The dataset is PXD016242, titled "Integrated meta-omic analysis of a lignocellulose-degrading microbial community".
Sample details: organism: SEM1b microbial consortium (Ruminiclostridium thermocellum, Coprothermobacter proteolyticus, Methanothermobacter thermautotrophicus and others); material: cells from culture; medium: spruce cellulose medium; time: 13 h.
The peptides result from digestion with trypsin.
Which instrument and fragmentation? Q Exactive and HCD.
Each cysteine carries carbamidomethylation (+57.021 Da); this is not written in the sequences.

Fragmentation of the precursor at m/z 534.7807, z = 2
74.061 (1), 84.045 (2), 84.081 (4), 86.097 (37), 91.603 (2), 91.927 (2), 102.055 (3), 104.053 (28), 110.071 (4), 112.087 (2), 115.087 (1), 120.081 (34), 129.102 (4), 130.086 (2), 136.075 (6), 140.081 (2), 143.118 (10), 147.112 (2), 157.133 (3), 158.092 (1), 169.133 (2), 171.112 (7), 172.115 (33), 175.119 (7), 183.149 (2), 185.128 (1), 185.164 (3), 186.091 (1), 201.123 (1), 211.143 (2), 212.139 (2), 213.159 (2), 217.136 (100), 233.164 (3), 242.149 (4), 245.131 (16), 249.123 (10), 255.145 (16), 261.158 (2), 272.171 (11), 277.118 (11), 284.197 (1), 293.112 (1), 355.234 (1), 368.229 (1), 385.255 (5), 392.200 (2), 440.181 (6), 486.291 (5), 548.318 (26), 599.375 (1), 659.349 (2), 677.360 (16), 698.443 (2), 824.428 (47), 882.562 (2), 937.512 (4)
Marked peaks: y1 +R (175.119), y2 +P (272.171), y3 +L (385.255), y4 +Y (548.318), y5 +E (677.360), y6 +F (824.428), y7 +I (937.512), b2 +MI (245.131), b3 +F (392.200), y1-17 (158.092), y2-17 (255.145), y3-17 (368.229), y5-18 (659.349), a2 (217.136), int LP-28 (183.149), int LP (211.143), int IF-28 (233.164), int FE-28 (249.123), int IF (261.158), int FE (277.118), int EY (293.112), int FEY (440.181), immonium E-18 (84.045), immonium L/I (86.097), immonium E (102.055), immonium M (104.053), immonium R-17 (112.087), immonium F (120.081), immonium Y (136.075)
Best candidate: MIFEYLPR (prob. 0.99)
Error: -0.5 ppm | Cleavages seen: 7 of 7 | Protein: Aldehyde-alcohol dehydrogenase (Cthe_0423, A3DCI2) | Species: Acetivibrio thermocellus | Residues the ladder does not order: none